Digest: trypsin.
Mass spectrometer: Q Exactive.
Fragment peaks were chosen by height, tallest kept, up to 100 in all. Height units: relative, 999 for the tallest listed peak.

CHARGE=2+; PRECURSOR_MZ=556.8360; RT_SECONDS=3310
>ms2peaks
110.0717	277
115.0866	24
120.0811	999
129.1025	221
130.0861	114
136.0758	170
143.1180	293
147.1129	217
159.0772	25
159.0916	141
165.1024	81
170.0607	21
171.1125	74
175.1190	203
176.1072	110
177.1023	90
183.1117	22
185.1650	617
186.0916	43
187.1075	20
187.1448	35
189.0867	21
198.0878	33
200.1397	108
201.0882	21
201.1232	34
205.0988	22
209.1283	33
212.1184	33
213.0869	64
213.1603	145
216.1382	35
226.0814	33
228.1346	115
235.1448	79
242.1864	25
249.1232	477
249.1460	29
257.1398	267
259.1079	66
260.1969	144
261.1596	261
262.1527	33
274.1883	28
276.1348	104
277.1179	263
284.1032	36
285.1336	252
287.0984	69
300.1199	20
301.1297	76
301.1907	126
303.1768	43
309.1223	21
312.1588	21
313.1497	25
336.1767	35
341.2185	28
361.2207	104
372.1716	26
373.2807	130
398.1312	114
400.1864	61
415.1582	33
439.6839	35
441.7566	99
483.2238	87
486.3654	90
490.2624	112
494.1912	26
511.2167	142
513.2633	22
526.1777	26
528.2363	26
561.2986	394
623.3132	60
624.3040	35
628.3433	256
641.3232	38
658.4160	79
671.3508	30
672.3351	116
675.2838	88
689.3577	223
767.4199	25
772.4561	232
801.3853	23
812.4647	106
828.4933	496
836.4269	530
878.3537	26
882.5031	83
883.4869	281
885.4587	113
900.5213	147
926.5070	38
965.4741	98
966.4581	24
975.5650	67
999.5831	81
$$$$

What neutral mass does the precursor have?
Computed: 1111.657 Da. Method: (m/z − 1.00728) × 2.

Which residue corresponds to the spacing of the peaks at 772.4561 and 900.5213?
The gap comes to 128.0652. The residue that fits is glutamine (Q), residue mass 128.0586.

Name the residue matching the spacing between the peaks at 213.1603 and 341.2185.
The spacing comes out at 128.0582. That corresponds to glutamine (Q), residue mass 128.0586.

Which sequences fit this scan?
IVQNGDILLK (almost certain, 99%)

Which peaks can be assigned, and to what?
y1 (147.11) | y2 (260.20) | y3 (373.28) | y4 (486.37) | y6 (658.42) | y7 (772.46) | y8 (900.52) | y9 (999.58) | b2 (213.16) | b3 (341.22) | y1-H2O (129.10) | y1-NH3 (130.09) | y2-H2O (242.19) | y8-H2O (882.50) | y8-NH3 (883.49) | y8-H2O(2+) (441.76) | a2 (185.17) | NGD internal (287.10) | QNGD internal (415.16)
Probable co-eluting peptide: FEFQAEVSR [z=2] - y1 (175.12) | y2 (262.15) | b2 (277.12) | y3 (361.22) | y4 (490.26) | y5 (561.30) | y6 (689.36) | y7 (836.43) | y8 (965.47)